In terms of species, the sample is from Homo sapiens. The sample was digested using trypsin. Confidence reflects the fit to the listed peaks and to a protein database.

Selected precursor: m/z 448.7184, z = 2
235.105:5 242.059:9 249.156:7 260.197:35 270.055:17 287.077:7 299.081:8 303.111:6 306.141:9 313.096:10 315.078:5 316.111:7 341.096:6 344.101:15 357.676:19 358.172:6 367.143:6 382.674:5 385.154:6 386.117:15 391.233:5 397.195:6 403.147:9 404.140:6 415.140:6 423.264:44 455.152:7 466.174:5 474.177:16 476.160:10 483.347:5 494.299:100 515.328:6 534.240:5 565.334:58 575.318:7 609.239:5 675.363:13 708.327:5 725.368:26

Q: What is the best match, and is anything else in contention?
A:
#1 (+57.02)-NC(+57.02)AAYLK: 90%

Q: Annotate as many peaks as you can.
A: 260.20 [y(2)] | 303.11 [int. C(+57.02)AA] | 315.08 [b(2)-17] | 386.12 [b(3)-17] | 403.15 [b(3)] | 423.26 [y(3)] | 466.17 [int. C(+57.02)AAY] | 474.18 [b(4)] | 494.30 [y(4)] | 565.33 [y(5)] | 708.33 [y(6)-17] | 725.37 [y(6)]

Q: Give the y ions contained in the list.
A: y2, y3, y4, y5 and y6.

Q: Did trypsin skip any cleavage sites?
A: No missed sites.

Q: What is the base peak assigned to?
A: m/z 494.299 is assigned as y(4), that is, the last 4 residues (AYLK), charge 1+.

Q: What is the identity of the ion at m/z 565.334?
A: The ion y(5) gives the peak at m/z 565.334; it corresponds to the last 5 residues (AAYLK), charge 1+.